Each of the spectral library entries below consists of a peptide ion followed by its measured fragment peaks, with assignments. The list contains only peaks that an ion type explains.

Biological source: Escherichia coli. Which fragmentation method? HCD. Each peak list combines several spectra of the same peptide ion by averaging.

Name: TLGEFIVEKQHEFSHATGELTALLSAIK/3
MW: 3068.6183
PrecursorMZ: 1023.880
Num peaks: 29
215.141 59 b2
260.199 30 y2
334.142 26 internal-GEF
418.269 42 y4
530.264 32 b5-H2O
548.275 31 b5
643.349 27 b6-H2O
661.359 23 b6
712.914 24 y14²⁺
816.525 22 y8
891.950 30 b15²⁺
927.473 53 b16²⁺
952.511 54 y26³⁺
963.016 25 y18²⁺
1071.027 21 b19²⁺
1091.096 39 y20²⁺
1115.676 49 y11
1127.577 24 b20²⁺
1155.621 56 y21²⁺
1205.152 100 y22²⁺
1213.616 39 b22²⁺
1216.724 86 y12
1261.690 52 y23²⁺
1270.154 33 b23²⁺
1287.763 62 y13
1326.700 24 b24²⁺
1335.230 39 y24²⁺
1397.228 21 b26-NH3²⁺
1424.811 27 y14
Chance of being right: 99%